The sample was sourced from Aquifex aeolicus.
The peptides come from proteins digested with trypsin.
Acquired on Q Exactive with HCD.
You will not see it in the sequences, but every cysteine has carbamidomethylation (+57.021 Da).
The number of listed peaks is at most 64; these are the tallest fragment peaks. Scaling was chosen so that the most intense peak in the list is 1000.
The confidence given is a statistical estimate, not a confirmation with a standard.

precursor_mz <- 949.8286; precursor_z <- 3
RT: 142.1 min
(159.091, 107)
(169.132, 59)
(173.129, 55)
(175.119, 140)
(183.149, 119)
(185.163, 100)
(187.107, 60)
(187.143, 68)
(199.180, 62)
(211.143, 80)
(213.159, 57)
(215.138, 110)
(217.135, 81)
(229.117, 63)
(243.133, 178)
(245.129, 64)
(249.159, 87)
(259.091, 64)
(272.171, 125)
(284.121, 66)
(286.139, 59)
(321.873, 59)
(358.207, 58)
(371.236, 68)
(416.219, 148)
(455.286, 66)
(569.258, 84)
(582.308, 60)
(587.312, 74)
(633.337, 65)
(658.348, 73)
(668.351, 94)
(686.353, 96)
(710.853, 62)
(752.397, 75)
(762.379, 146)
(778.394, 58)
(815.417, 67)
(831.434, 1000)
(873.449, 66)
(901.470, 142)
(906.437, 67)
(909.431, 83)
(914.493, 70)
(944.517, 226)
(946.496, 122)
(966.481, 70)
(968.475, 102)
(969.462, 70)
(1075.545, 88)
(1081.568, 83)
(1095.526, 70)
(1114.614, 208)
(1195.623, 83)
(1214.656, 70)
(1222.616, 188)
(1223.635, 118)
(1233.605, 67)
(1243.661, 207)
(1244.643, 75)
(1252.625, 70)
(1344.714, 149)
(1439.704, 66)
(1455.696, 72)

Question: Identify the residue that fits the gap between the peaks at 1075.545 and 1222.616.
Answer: It works out to 147.071, which fits phenylalanine (F) (residue mass 147.068).

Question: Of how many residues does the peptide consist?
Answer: The peptide has 26 residues.

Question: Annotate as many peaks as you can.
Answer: {"175.119": "y1 +R", "272.171": "y2 +P", "371.236": "y3 +V", "587.312": "y5 +SE", "831.434": "y7 +PF", "416.219": "y7(2+)", "944.517": "y8 +L", "1114.614": "y10 +GL", "1243.661": "y11 +E", "1081.568": "y19(2+)", "243.133": "b2 +EL", "686.353": "b7", "946.496": "b9 +FL", "1075.545": "b10 +E", "1222.616": "b11 +F", "815.417": "b8-H2O", "215.138": "a2", "183.149": "LP-CO internal", "211.143": "LP internal", "217.135": "PF-CO internal", "229.117": "VE internal", "245.129": "PF internal", "284.121": "PEG internal", "286.139": "EGV internal", "569.258": "PEGVEG internal", "633.337": "PFGAFL internal"}

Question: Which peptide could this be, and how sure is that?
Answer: ELAPFGAFLEFPEGVEGLLPFSEVPR
Reliability: 0.99

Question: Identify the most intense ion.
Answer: The peak at m/z 831.434 belongs to y7, i.e. the last 7 residues (PFSEVPR), charge 1+.

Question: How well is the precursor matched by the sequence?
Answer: Since the calculated m/z is 949.8250, the error works out to +3.8 ppm.

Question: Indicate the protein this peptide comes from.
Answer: Small ribosomal subunit protein bS1 (rpsA, O67462), residues 444 to 469.